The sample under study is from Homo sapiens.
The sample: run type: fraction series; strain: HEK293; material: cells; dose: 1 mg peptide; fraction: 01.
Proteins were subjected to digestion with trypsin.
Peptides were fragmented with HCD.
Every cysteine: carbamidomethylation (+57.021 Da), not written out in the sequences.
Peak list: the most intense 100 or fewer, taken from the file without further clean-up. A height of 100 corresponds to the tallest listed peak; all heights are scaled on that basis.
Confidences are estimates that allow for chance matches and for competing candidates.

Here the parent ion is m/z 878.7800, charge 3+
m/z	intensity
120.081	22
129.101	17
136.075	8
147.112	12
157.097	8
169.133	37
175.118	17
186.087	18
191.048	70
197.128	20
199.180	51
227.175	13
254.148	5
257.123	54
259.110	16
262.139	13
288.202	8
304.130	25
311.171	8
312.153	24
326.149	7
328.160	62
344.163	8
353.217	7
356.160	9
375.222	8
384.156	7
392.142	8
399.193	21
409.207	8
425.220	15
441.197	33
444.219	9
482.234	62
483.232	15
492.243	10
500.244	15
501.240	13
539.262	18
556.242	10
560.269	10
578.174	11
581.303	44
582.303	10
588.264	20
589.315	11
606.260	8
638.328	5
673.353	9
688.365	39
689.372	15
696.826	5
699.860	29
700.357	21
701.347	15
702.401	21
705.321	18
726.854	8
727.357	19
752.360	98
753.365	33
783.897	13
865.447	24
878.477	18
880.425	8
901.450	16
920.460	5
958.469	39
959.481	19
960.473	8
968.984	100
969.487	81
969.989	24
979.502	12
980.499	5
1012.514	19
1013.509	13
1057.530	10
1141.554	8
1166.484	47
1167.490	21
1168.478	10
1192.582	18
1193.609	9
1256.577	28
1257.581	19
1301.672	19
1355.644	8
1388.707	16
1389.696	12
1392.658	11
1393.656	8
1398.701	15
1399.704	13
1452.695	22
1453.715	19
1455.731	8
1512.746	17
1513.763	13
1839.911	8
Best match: [+43.0058]-AAAAATVVPPMVGGPPFVGPVGFGPGDR
Confidence: very strong, 99%
Molecular formula: C120H184N32O33S
Monoisotopic mass: 2633.3424 Da
Cleavages seen: 18 of 27
Protein: RNA-binding protein 42 (RBM42, Q9BTD8)
Position in protein: 103-130
Organism: Homo sapiens
Neutral mass: 2633.318 Da
Ion assignments:
| m/z | ion |
|---|---|
| 175.12 | y1 |
| 444.22 | y4 |
| 501.24 | y5 |
| 705.32 | y7 |
| 901.45 | y9 |
| 958.47 | y10 |
| 1057.53 | y11 |
| 1301.67 | y13 |
| 1398.70 | y14 |
| 699.86 | y14++ |
| 1455.73 | y15 |
| 1512.75 | y16 |
| 1839.91 | y19 |
| 920.46 | y19++ |
| 968.98 | y20++ |
| 186.09 | b2 |
| 257.12 | b3 |
| 328.16 | b4 |
| 399.19 | b5 |
| 500.24 | b6 |
| 344.16 | y7-H2O++ |
| 960.47 | y20-NH3++ |
| 482.23 | b6-H2O |
| 581.30 | b7-H2O |
| 254.15 | internal VGP |
| 311.17 | internal VGGP |
| 326.15 | internal PPM |
| 353.22 | internal VGPV |
| 425.22 | internal VPPM |
| 539.26 | internal PPMVGG |
| 120.08 | imm(F) |
| 582.30 | b7-H2O iso1 |
| 700.36 | y14++ iso1 |
| 969.49 | y20++ iso1 |
| 969.99 | y20++ iso2 |
| 1399.70 | y14 iso1 |